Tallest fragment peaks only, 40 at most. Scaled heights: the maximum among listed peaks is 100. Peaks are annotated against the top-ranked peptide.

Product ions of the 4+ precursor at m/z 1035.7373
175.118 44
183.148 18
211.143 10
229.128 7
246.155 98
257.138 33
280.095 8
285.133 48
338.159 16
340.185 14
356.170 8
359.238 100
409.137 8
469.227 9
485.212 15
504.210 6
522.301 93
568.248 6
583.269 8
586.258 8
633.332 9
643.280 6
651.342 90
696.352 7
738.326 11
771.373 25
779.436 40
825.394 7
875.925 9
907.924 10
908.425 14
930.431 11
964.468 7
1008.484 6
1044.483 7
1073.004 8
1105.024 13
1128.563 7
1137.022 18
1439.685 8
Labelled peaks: 175.118 -> y1, 183.148 -> int(PL-28), 211.143 -> int(PL), 229.128 -> y2-17, 246.155 -> y2, 257.138 -> a2, 280.095 -> int(C(+47.98)K), 285.133 -> b2, 338.159 -> b3-18, 340.185 -> int(EPI), 356.170 -> b3, 359.238 -> y3, 409.137 -> int(C(+47.98)KE), 469.227 -> int(EEPI), 485.212 -> b4, 522.301 -> y4, 568.248 -> b5-18, 583.269 -> int(PIEEN), 586.258 -> b5, 633.332 -> y5-18, 643.280 -> b6, 651.342 -> y5, 696.352 -> int(PIEENI), 771.373 -> b7, 779.436 -> y6, 907.924 -> b16^2+, 908.425 -> b16^2+ M+1, 930.431 -> y7, 964.468 -> b17^2+, 1137.022 -> b20^2+
Sequence: HFAETGKPLFSSHM(+15.99)IDLSEEPIEENIEIC(+47.98)KEYLAR
Posterior probability: 0.80
Next best: other (confidence 0.20)

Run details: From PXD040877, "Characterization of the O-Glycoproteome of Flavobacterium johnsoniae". The sample was taken from Flavobacterium johnsoniae UW101. The sample: strain: UW101; material: soluble fraction; extract: SDS-PAGE gel bands, trypsin digest. Proteins were proteolysed with trypsin. Spectra were acquired on Orbitrap Fusion Lumos.